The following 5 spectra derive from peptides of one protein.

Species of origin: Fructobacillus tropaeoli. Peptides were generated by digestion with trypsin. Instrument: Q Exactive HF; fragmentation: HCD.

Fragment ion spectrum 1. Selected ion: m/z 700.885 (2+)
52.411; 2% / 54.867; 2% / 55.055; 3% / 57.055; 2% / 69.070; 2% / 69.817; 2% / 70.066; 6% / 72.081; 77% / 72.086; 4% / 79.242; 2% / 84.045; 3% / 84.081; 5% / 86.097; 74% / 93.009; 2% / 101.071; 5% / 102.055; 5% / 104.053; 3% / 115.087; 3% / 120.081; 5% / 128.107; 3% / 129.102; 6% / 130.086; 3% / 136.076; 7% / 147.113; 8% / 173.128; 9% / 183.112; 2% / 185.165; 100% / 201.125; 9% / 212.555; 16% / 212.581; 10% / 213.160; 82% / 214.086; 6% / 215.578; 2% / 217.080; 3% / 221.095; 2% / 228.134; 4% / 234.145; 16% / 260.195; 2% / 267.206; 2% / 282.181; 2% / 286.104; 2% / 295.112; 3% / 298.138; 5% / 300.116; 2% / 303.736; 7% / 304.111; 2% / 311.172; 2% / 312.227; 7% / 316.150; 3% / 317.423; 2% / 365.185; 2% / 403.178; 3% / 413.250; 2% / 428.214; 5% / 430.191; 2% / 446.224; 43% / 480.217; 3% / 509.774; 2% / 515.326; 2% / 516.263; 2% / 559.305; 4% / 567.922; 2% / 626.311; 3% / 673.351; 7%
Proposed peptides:
#1 VIVTDSINLPDSK, very high, 99%
Fragment ions:
| m/z | ion |
|---|---|
| 147.11 | y1 +K |
| 234.15 | y2 +S |
| 446.22 | y4 +PD |
| 559.31 | y5 +L |
| 673.35 | y6 +N |
| 213.16 | b2 +VI |
| 312.23 | b3 +V |
| 129.10 | y1-18 |
| 130.09 | y1-17 |
| 428.21 | y4-18 |
| 185.17 | a2 |
| 173.13 | internal VT-28 |
| 183.11 | internal VT-18 |
| 201.13 | internal VT |
| 217.08 | internal TD |
| 228.13 | internal IN |
| 298.14 | internal VTD-18 |
| 300.12 | internal PDS |
| 316.15 | internal VTD |
| 430.19 | internal DSIN |
| 70.07 | immonium P |
| 72.08 | immonium V |
| 84.08 | immonium K-17 |
| 86.10 | immonium L/I |

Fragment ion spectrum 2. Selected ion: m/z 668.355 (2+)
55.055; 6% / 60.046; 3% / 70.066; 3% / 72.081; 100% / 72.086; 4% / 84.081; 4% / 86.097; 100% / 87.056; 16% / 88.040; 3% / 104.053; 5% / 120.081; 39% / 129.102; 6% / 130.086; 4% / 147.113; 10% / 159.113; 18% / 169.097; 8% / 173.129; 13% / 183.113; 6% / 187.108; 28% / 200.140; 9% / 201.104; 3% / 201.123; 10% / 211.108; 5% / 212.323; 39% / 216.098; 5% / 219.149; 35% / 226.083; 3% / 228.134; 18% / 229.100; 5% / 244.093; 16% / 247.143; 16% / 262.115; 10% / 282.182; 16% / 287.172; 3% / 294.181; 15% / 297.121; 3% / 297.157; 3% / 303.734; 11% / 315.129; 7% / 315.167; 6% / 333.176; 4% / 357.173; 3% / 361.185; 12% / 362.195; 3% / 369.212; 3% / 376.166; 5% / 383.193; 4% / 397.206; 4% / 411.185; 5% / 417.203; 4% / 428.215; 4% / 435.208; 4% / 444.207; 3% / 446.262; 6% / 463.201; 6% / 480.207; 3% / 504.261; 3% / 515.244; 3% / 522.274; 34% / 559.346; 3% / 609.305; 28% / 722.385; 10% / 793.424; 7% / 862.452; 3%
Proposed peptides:
#1 VSLNEAISPMFK, very high, 99%
Fragment ions:
| m/z | ion |
|---|---|
| 147.11 | y1 +K |
| 294.18 | y2 +F |
| 522.27 | y4 +PM |
| 609.31 | y5 +S |
| 722.39 | y6 +I |
| 793.42 | y7 +A |
| 187.11 | b2 +VS |
| 129.10 | y1-18 |
| 130.09 | y1-17 |
| 504.26 | y4-18 |
| 169.10 | b2-18 |
| 282.18 | b3-18 |
| 397.21 | b4-17 |
| 159.11 | a2 |
| 173.13 | internal SL-28 |
| 183.11 | internal SL-18 |
| 200.14 | internal LN-28 |
| 201.10 | internal PM-28 |
| 201.12 | internal SL |
| 216.10 | internal NE-28 |
| 226.08 | internal NE-18 |
| 228.13 | internal LN |
| 229.10 | internal PM |
| 244.09 | internal NE |
| 297.12 | internal NEA-18 |
| 297.16 | internal SLN-18 |
| 315.13 | internal NEA |
| 315.17 | internal SLN |
| 369.21 | internal AISP |
| 376.17 | internal PMF |
| 428.22 | internal LNEA |
| 444.21 | internal SLNE |
| 463.20 | internal SPMF |
| 70.07 | immonium P |
| 72.08 | immonium V |
| 84.08 | immonium K-17 |
| 86.10 | immonium L/I |
| 87.06 | immonium N |
| 104.05 | immonium M |
| 120.08 | immonium F |

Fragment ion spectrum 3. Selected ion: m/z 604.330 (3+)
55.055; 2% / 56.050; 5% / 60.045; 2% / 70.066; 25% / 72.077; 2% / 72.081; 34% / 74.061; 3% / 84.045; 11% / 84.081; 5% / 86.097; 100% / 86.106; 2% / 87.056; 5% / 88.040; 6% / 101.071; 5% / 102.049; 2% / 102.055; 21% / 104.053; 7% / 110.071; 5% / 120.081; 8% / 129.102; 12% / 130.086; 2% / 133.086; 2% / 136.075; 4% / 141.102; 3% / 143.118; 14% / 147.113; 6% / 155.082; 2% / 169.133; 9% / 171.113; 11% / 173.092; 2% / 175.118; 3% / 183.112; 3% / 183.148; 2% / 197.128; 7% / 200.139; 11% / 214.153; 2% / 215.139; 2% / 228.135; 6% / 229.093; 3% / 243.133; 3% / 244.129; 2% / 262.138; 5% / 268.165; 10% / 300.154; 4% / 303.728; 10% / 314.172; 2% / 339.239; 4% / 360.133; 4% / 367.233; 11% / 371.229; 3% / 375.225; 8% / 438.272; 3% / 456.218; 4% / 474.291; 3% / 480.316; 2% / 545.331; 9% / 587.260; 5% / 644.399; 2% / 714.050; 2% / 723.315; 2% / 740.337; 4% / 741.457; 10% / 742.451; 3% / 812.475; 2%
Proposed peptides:
#1 NLNNMLGLEAPVAVIDK, very high, 99%
Fragment ions:
| m/z | ion |
|---|---|
| 147.11 | y1 +K |
| 74.06 | y1^2+ |
| 262.14 | y2 +D |
| 375.23 | y3 +I |
| 474.29 | y4 +V |
| 545.33 | y5 +A |
| 644.40 | y6 +V |
| 741.46 | y7 +P |
| 371.23 | y7^2+ |
| 228.14 | b2 +NL |
| 456.22 | b4 +NN |
| 587.26 | b5 +M |
| 129.10 | y1-18 |
| 130.09 | y1-17 |
| 244.13 | y2-18 |
| 740.34 | b7-17 |
| 87.06 | a1 |
| 200.14 | a2 |
| 143.12 | internal LG-28 |
| 169.13 | internal PV-28 |
| 171.11 | internal LG |
| 197.13 | internal PV |
| 215.14 | internal LE-28 |
| 229.09 | internal NN |
| 243.13 | internal LE |
| 268.17 | internal APV |
| 300.15 | internal GLE |
| 314.17 | internal LEA |
| 360.13 | internal NNM |
| 367.23 | internal PVAV |
| 480.32 | internal PVAVI |
| 70.07 | immonium P |
| 72.08 | immonium V |
| 84.05 | immonium E-18 |
| 84.08 | immonium K-17 |
| 86.10 | immonium L/I |
| 88.04 | immonium D |
| 102.06 | immonium E |
| 104.05 | immonium M |

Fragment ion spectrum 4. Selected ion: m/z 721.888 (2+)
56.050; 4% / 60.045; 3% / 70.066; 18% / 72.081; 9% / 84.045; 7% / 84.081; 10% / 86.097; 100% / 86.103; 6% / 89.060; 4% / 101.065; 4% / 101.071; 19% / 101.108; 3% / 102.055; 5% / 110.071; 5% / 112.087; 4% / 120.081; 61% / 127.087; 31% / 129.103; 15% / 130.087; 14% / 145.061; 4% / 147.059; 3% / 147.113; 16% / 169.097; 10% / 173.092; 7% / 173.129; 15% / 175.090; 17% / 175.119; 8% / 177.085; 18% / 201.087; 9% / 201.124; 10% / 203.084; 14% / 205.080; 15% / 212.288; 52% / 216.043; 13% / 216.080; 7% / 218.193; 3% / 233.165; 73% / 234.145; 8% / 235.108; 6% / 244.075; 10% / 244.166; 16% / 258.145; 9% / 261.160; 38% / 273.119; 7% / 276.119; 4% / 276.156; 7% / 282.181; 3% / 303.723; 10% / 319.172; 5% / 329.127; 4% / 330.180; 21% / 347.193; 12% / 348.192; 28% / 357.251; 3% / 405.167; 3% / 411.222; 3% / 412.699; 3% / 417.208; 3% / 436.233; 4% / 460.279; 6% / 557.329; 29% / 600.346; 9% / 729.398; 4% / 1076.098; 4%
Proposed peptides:
#1 LFSLSSNHPLAEK, very high, 99%
Fragment ions:
| m/z | ion |
|---|---|
| 147.11 | y1 +K |
| 276.16 | y2 +E |
| 347.19 | y3 +A |
| 460.28 | y4 +L |
| 557.33 | y5 +P |
| 261.16 | b2 +LF |
| 348.19 | b3 +S |
| 129.10 | y1-18 |
| 130.09 | y1-17 |
| 258.15 | y2-18 |
| 330.18 | b3-18 |
| 233.17 | a2 |
| 173.09 | internal AE-28 |
| 173.13 | internal SL-28 |
| 201.09 | internal AE |
| 201.12 | internal SL |
| 235.11 | internal FS |
| 282.18 | internal PLA |
| 411.22 | internal PLAE |
| 60.05 | immonium S |
| 70.07 | immonium P |
| 84.05 | immonium E-18 |
| 84.08 | immonium K-17 |
| 86.10 | immonium L/I |
| 101.11 | immonium K |
| 102.06 | immonium E |
| 110.07 | immonium H |
| 120.08 | immonium F |

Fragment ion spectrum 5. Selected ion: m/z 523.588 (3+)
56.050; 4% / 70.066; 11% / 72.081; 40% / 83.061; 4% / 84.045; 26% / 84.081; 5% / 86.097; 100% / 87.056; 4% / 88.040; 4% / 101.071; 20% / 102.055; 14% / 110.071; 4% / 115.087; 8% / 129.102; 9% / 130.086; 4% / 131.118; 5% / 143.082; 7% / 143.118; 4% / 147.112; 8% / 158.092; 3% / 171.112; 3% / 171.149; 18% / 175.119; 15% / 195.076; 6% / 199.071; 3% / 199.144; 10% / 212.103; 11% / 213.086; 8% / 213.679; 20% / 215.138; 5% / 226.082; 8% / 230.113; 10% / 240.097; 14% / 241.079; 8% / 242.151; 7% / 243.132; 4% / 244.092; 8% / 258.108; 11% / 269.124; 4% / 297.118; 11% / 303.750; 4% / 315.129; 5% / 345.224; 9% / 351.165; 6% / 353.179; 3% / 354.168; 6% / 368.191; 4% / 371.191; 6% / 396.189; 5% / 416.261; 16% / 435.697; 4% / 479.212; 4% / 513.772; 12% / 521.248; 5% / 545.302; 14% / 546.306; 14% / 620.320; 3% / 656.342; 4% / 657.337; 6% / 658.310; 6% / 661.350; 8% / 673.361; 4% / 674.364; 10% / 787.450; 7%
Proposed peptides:
#1 ENAVVVSPDHGGMTR, very high, 99%
Fragment ions:
| m/z | ion |
|---|---|
| 175.12 | y1 +R |
| 521.25 | y5 |
| 658.31 | y6 +H |
| 435.70 | y8^2+ +PD |
| 479.21 | y9^2+ +S |
| 244.09 | b2 +EN |
| 315.13 | b3 +A |
| 158.09 | y1-17 |
| 226.08 | b2-18 |
| 297.12 | b3-18 |
| 396.19 | b4-18 |
| 102.06 | a1 |
| 70.07 | immonium P |
| 72.08 | immonium V |
| 84.05 | immonium E-18 |
| 87.06 | immonium N |
| 88.04 | immonium D |
| 110.07 | immonium H |
Likely interfering peptide: QELQEAGLR, charge 2, m/z 522.28; its peaks: b2 258.11, y3 345.22, b3 371.19, y4 416.26, y5 545.30, y6 673.36

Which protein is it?
Ribose-phosphate pyrophosphokinase (prsA, A0A3F3HGJ3).

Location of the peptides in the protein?
LFSLSSNHPLAEK (8-20), ENAVVVSPDHGGMTR (166-180), NLNNMLGLEAPVAVIDK (183-199), VIVTDSINLPDSK (274-286), VSLNEAISPMFK (307-318).

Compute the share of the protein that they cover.
21% of the sequence (70 out of 329 residues).